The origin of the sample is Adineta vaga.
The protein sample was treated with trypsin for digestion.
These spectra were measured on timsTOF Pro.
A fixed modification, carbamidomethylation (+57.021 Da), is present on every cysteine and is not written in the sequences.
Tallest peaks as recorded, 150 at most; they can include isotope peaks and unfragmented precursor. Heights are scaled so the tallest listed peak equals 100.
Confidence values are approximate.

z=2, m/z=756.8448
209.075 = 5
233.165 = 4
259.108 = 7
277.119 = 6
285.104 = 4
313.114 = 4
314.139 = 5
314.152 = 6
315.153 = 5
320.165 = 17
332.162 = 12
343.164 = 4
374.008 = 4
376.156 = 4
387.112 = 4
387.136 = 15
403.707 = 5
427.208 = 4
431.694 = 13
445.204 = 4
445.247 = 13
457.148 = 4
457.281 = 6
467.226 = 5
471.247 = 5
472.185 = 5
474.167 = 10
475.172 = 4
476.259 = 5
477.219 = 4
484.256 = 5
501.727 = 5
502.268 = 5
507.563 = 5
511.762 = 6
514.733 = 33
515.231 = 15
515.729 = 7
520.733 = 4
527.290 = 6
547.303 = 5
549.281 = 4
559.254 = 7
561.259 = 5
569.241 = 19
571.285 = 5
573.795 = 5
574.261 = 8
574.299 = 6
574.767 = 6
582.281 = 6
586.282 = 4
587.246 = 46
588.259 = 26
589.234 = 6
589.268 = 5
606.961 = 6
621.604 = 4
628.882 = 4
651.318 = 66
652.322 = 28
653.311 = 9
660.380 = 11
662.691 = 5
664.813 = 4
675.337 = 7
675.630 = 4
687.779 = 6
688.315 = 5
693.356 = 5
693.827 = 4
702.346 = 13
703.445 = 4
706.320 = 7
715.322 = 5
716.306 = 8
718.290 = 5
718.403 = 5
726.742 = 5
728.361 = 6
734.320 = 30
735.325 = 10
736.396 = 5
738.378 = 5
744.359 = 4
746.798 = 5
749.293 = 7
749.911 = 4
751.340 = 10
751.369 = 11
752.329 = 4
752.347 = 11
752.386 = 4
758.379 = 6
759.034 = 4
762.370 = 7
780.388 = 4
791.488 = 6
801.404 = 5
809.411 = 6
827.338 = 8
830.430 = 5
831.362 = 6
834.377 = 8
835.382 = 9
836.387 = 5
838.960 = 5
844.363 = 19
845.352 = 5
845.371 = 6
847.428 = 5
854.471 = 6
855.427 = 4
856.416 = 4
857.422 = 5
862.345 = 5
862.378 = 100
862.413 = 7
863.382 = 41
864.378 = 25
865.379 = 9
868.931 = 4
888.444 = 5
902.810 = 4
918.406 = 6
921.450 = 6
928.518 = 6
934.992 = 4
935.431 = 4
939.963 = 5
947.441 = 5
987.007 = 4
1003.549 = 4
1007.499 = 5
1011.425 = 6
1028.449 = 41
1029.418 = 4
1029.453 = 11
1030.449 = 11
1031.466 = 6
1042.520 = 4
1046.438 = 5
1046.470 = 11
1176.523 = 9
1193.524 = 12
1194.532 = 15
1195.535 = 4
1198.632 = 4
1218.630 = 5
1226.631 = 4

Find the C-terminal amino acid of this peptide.
Methionine (M)

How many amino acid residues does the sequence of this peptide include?
13 residues.

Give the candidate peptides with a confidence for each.
CPESLFQPSFLGM
Certainty: 99%
Next best: none

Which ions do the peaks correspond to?
mz,ion
862.38,b7
651.32,y6
587.25,b5
1028.45,b9-H2O
863.38,b7 isotope
734.32,b6
652.32,y6 isotope
864.38,b7 2nd isotope
569.24,b5-H2O
844.36,b7-H2O
320.17,y3
1194.53,b10 isotope
387.14,b3
445.25,int(PSFL)
702.35,int(PESLFQ)
1193.52,b10
332.16,int(PSF)
1046.47,b9
1030.45,b9-H2O 2nd isotope
1029.45,b9-H2O isotope
735.33,b6 isotope
474.17,b4
865.38,b7 3rd isotope
1176.52,b10-NH3
835.38,a7 isotope
834.38,a7
716.31,b6-H2O
706.32,a6
559.25,a5
314.15,int(PSF-H2O)
845.37,b7-H2O isotope
836.39,a7 2nd isotope
845.35,b7-NH3
467.23,y4
502.27,int(PSFLG)
475.17,b4 isotope
1195.54,b10 2nd isotope
1029.42,b9-NH3

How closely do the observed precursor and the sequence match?
The expected m/z is 756.8467, making the error -2.5 ppm.

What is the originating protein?
NAD(P)(+)--arginine ADP-ribosyltransferase (XAT740_LOCUS30237, A0A815FLP6, Adineta ricciae), residues 25 to 37; the same sequence is also encoded elsewhere (other genes: 12).